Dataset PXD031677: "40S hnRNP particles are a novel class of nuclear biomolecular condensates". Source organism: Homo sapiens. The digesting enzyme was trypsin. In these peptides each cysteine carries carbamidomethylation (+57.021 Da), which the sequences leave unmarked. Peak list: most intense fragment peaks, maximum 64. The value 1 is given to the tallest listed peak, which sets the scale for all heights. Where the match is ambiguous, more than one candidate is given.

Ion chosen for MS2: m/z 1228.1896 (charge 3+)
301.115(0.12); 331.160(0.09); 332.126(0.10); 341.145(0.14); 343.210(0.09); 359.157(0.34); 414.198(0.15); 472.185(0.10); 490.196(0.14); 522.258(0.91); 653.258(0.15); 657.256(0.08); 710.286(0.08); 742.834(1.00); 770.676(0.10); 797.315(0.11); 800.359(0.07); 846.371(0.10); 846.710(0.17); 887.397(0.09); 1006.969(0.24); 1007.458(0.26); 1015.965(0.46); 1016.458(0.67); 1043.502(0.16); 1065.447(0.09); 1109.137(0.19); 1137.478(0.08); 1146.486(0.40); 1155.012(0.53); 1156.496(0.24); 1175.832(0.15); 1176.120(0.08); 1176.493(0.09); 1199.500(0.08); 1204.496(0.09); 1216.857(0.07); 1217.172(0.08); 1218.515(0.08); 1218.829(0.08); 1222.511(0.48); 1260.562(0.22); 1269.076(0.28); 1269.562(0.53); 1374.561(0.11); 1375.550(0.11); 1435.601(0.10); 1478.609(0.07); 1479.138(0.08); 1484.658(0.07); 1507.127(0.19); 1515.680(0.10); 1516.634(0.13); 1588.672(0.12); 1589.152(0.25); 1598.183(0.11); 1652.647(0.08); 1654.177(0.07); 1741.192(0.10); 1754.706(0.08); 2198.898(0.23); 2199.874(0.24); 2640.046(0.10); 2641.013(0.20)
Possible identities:
1) SAAEMYGSSFDLDYDFQRDYYDRMYSYPAR, probability 0.99
PTMs: none; Mass error: +0.5 ppm; Explained intensity: 70%; Bond coverage: 15 of 29; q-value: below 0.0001; Protein: Isoform C1 of Heterogeneous nuclear ribonucleoproteins C1/C2 (HNRNPC, P07910-2); Protein positions: 100-129; Protein's organism: Homo sapiens; Order not fixed by the main ion series: S1-E4, S9-D11, L12-D13, Y14-D15, F16-R18, Y20-D22, M24-S26, P28-A29
Peak annotations:
301.115(0.12) "n/a"; 331.160(0.09) "a4"; 332.126(0.10) "int. AEM"; 341.145(0.14) "b4-H2O"; 343.210(0.09) "y3"; 359.157(0.34) "b4"; 414.198(0.15) "n/a"; 472.185(0.10) "b5-H2O"; 490.196(0.14) "b5"; 522.258(0.91) "y8^2"; 653.258(0.15) "b6"; 657.256(0.08) "n/a"; 710.286(0.08) "b7"; 742.834(1.00) "y11^2"; 770.676(0.10) "n/a"; 797.315(0.11) "b8"; 800.359(0.07) "y12^2"; 846.371(0.10) "n/a"; 846.710(0.17) "n/a"; 887.397(0.09) "y7"; 1006.969(0.24) "y15-H2O^2"; 1007.458(0.26) "y15-NH3^2"; 1015.965(0.46) "y15^2"; 1016.458(0.67) "y15^2 13C"; 1043.502(0.16) "y8"; 1065.447(0.09) "n/a"; 1109.137(0.19) "n/a"; 1137.478(0.08) "n/a"; 1146.486(0.40) "y17-NH3^2"; 1155.012(0.53) "y17^2"; 1156.496(0.24) "n/a"; 1175.832(0.15) "n/a"; 1176.120(0.08) "n/a"; 1176.493(0.09) "n/a"; 1199.500(0.08) "n/a"; 1204.496(0.09) "n/a"; 1216.857(0.07) "n/a"; 1217.172(0.08) "n/a"; 1218.515(0.08) "n/a"; 1218.829(0.08) "n/a"; 1222.511(0.48) "prec-NH3^3"; 1260.562(0.22) "y19-NH3^2"; 1269.076(0.28) "y19^2"; 1269.562(0.53) "n/a"; 1374.561(0.11) "b13"; 1375.550(0.11) "n/a"; 1435.601(0.10) "n/a"; 1478.609(0.07) "y23-NH3^2"; 1479.138(0.08) "n/a"; 1484.658(0.07) "y11"; 1507.127(0.19) "y24-NH3^2"; 1515.680(0.10) "y24^2"; 1516.634(0.13) "n/a"; 1588.672(0.12) "y25-NH3^2"; 1589.152(0.25) "b26^2"; 1598.183(0.11) "n/a"; 1652.647(0.08) "b15"; 1654.177(0.07) "y26-NH3^2"; 1741.192(0.10) "n/a"; 1754.706(0.08) "b29^2"; 2198.898(0.23) "b19"; 2199.874(0.24) "n/a"; 2640.046(0.10) "b22"; 2641.013(0.20) "n/a"